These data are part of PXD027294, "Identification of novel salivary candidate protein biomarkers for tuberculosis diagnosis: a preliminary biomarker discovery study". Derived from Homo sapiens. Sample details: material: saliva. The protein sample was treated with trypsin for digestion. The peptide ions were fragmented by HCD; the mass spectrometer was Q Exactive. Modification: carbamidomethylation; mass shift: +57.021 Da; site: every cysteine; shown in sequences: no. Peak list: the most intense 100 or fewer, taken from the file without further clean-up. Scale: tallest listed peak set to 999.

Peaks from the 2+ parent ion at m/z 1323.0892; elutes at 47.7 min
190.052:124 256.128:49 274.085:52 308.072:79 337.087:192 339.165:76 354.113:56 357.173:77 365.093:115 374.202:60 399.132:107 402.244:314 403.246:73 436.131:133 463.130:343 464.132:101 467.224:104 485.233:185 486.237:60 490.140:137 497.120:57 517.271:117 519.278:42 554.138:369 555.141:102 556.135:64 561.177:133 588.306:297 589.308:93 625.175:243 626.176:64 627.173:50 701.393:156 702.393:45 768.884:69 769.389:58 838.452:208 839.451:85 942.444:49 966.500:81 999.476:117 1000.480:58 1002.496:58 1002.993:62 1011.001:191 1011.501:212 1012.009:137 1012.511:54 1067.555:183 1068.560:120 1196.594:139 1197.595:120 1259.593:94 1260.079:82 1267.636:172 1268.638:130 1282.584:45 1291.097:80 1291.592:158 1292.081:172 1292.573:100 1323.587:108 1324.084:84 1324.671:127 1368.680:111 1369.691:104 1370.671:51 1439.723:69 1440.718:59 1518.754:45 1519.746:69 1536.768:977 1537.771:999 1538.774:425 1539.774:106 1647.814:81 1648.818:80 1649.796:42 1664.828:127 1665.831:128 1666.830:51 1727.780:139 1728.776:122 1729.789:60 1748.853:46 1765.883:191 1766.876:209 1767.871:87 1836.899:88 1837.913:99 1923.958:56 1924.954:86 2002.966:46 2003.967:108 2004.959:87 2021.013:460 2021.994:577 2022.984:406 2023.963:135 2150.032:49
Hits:
  [+42.0106]-M[+15.9949]M[+15.9949]CGAPSATQPATAETQHIADQVR (confidence 99%)
PTMs: acetylation on the N-terminus, oxidation on M1 and oxidation on M2; Mass error: -1.6 ppm; Matched intensity: 72%; Bonds covered: 21 of 23; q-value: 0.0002; Organism: Homo sapiens; Stretches of unproven order: Q22-R24
Marked peaks: 402.24 is y3+ | 517.27 is y4+ | 588.31 is y5+ | 701.39 is y6+ | 838.45 is y7+ | 966.50 is y8+ | 1067.56 is y9+ | 1196.59 is y10+ | 1267.64 is y11+ | 1368.68 is y12+ | 1439.72 is y13+ | 1536.77 is y14+ | 768.88 is y14++ | 1664.83 is y15+ | 1765.88 is y16+ | 1836.90 is y17+ | 1923.96 is y18+ | 2021.01 is y19+ | 1011.00 is y19++ | 190.05 is b1+ | 337.09 is b2+ | 497.12 is b3+ | 554.14 is b4+ | 625.18 is b5+ | 1518.75 is y14-H2O+ | 1519.75 is y14-NH3+ | 1647.81 is y15-NH3+ | 1748.85 is y16-NH3+ | 2002.97 is y19-H2O+ | 2003.97 is y19-NH3+ | 1002.50 is y19-NH3++ | 490.14 is b4-CH4SO+ | 561.18 is b5-CH4SO+ | 256.13 is internal APS | 308.07 is internal M[+15.9949]C | 357.17 is internal PSAT | 365.09 is internal M[+15.9949]CG | 436.13 is internal M[+15.9949]CGA | 485.23 is internal PSATQ | 403.25 is y3+ iso1 | 486.24 is internal PSATQ iso1 | 555.14 is b4+ iso1 | 589.31 is y5+ iso1 | 626.18 is b5+ iso1 | 702.39 is y6+ iso1 | 769.39 is y14++ iso1 | 839.45 is y7+ iso1 | 1002.99 is y19-NH3++ iso1 | 1011.50 is y19++ iso1 | 1012.01 is y19++ iso2 | 1012.51 is y19++ iso3 | 1068.56 is y9+ iso1 | 1197.60 is y10+ iso1 | 1268.64 is y11+ iso1 | 1369.69 is y12+ iso1 | 1440.72 is y13+ iso1 | 1537.77 is y14+ iso1 | 1538.77 is y14+ iso2 | 1539.77 is y14+ iso3 | 1648.82 is y15-NH3+ iso1 | 1665.83 is y15+ iso1 | 1666.83 is y15+ iso2 | 1766.88 is y16+ iso1 | 1767.87 is y16+ iso2 | 1837.91 is y17+ iso1 | 1924.95 is y18+ iso1 | 2004.96 is y19-NH3+ iso1